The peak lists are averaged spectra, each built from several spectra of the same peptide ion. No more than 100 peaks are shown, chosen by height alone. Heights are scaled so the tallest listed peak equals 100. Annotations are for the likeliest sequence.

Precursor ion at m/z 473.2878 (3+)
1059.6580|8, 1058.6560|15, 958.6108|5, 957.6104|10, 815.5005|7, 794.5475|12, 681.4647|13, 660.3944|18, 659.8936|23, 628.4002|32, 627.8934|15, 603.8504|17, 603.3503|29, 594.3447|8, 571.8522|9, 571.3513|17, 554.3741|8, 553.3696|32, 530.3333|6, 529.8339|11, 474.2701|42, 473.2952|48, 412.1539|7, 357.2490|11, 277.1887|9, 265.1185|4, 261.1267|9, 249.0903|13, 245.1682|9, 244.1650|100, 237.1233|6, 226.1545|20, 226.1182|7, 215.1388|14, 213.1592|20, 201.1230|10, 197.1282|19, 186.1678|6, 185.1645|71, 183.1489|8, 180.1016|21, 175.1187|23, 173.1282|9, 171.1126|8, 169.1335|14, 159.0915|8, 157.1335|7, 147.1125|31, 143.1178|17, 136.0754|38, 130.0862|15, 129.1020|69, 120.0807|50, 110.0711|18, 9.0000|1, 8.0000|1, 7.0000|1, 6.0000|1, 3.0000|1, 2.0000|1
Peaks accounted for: y2 (244.1650) | a2 (185.1645) | y1-18 (129.1020) | immonium Y (136.0754) | y5 (553.3696) | y1 (147.1125) | y10(2+) (603.3503) | y11(2+) (659.8936) | b2 (213.1592) | y2-18 (226.1545) | internal PV (197.1282) | y11(2+) isotope (660.3944) | y10-64(2+) (571.3513) | y10(2+) isotope (603.8504) | y1-17 (130.0862) | y11-64(2+) (627.8934) | y9 (1058.6560) | internal PV-28 (169.1335) | y6 (681.4647) | internal M[Oxidation]T (249.0903) | y7 (794.5475) | y3 (357.2490) | y9(2+) (529.8339) | y8 (957.6104) | y2 isotope (245.1682) | internal LM[Oxidation] (261.1267) | y10-64(2+) isotope (571.8522) | y5(2+) (277.1887) | y5 isotope (554.3741) | y10-18(2+) (594.3447) | y9 isotope (1059.6580) | internal M[Oxidation]TY (412.1539) | a2 isotope (186.1678) | y9(2+) isotope (530.3333) | internal TY-28 (237.1233) | y8 isotope (958.6108) | internal TY (265.1185)
Leading candidate: VLM[Oxidation]TYLKPVLPK
ID confidence: 99%
Calculated monoisotopic mass: 1416.8414 Da
Matched intensity: 69%
Bonds covered: 10 of 11
Protein's organism: Escherichia coli
Stretches of unproven order: P8-V9

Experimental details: Taxon: Escherichia coli. Acquired with HCD fragmentation.